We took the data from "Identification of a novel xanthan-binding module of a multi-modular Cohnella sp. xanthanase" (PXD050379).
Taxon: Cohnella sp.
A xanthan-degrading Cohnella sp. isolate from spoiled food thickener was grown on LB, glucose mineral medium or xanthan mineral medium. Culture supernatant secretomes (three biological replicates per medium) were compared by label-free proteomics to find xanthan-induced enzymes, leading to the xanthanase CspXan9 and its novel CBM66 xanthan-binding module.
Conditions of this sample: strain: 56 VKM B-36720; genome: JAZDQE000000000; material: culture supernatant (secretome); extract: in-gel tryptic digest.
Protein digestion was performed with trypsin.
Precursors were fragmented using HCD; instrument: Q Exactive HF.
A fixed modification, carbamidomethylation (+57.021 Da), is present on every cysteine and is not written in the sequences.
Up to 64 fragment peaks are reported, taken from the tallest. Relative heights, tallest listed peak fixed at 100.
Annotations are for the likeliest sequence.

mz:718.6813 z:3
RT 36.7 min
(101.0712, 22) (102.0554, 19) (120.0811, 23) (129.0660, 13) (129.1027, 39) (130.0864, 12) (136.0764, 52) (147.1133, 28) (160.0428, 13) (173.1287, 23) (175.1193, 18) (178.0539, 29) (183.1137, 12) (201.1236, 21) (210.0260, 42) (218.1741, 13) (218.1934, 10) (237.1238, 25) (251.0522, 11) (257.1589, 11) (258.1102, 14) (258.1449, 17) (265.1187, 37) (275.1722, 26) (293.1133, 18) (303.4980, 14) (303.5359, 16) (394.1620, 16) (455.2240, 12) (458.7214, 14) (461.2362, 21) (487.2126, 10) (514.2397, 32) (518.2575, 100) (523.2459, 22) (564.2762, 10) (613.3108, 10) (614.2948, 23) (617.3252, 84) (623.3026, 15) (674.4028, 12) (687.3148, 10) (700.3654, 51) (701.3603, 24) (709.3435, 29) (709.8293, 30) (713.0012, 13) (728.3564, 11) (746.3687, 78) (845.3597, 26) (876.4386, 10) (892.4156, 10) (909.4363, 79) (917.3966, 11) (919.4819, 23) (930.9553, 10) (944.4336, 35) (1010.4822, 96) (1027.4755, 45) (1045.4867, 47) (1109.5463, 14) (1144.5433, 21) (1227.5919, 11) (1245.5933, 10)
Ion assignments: 101.0712 a2+; 102.0554 imm(E); 129.0660 b2+; 129.1027 y1-H2O+; 130.0864 y1-NH3+; 136.0764 imm(Y); 147.1133 y1+; 173.1287 VT-CO internal; 183.1137 VT-H2O internal; 201.1236 VT internal; 237.1238 TY-CO internal; 257.1589 y2-H2O+; 258.1102 b3+; 258.1449 y2-NH3+; 265.1187 TY internal; 275.1722 y2+; 293.1133 YE internal; 394.1620 TYE internal; 455.2240 y8++; 461.2362 y4+; 487.2126 b5+; 514.2397 b10-H2O++; 518.2575 y5+; 523.2459 b10++; 614.2948 b12-H2O++; 617.3252 y6+; 623.3026 b12++; 713.0012 p-NH3+++; 728.3564 y7-H2O+; 746.3687 y7+; 845.3597 b8+; 892.4156 y8-NH3+; 909.4363 y8+; 944.4336 b9+; 1010.4822 y9+; 1027.4755 b10-H2O+; 1045.4867 b10+; 1109.5463 y10+; 1144.5433 b11+; 1227.5919 b12-H2O+; 1245.5933 b12+
Peptide: GAEQTDKDVTVTYEVGGEQK, 99%
Modified residues: none; Explained intensity: 74%; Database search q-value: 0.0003; Residues the ladder does not order: G1-A2, Q4-T5, D6-D8, G17-E18